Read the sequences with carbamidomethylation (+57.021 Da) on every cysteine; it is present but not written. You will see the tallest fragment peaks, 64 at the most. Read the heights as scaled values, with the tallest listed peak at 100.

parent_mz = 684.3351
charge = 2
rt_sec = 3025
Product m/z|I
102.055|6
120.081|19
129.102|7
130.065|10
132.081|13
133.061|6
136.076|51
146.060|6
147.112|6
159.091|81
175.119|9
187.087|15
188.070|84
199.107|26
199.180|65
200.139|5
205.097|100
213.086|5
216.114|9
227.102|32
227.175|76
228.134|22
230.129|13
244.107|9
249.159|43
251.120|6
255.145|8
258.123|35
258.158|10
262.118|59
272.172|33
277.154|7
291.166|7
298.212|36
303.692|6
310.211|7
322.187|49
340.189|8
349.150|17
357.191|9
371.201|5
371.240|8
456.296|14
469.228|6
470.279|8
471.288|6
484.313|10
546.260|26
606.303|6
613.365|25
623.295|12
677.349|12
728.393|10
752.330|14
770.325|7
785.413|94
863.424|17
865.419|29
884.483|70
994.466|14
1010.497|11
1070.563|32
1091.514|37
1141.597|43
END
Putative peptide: IYPELEWDFR
Certainty: 65%
Next best: LYPELEWDFR 35%
Observed mass: 1366.656 Da
Annotation for the first candidate:
175.119,y1 +R
322.187,y2 +F
623.295,y4 +WD
752.330,y5 +E
865.419,y6 +L
994.466,y7 +E
1091.514,y8 +P
546.260,y8^2+
277.154,b2 +IY
249.159,a2
340.189,PEL internal
469.228,PELE internal
102.055,Imm-E
120.081,Imm-F
136.076,Imm-Y
159.091,Imm-W

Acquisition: The sample was sourced from Arabidopsis thaliana. The proteins underwent trypsin digestion. Instrument used: LTQ. Fragmentation used: HCD.